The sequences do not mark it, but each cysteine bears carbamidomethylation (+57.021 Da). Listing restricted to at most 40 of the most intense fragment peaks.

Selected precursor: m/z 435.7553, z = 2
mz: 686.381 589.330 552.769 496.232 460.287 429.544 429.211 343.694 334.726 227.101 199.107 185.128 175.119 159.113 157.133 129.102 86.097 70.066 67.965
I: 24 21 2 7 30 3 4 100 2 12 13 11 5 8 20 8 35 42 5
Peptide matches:
1) LAPEALTR | medium, 75%
2) IAPEALTR | very low, 25%
Observed mass: 869.496 Da
Fragment assignments for the first candidate: 175.119 is y1 | 460.287 is y4 | 589.330 is y5 | 686.381 is y6 | 343.694 is y6²⁺ | 185.128 is b2 | 157.133 is a2 | 199.107 is int PE-CO | 227.101 is int PE | 70.066 is imm P | 86.097 is imm L/I

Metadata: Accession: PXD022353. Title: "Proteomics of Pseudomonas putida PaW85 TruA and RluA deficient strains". Sample from Pseudomonas putida KT2440. Conditions of this sample: strain: PaW85 (KT2440 isogenic); material: whole cells; genotype: rluA deletion; medium: M9 glucose + casamino acids; time: mid-log phase. Proteolysis: trypsin. Instrument for these spectra: LTQ Orbitrap XL.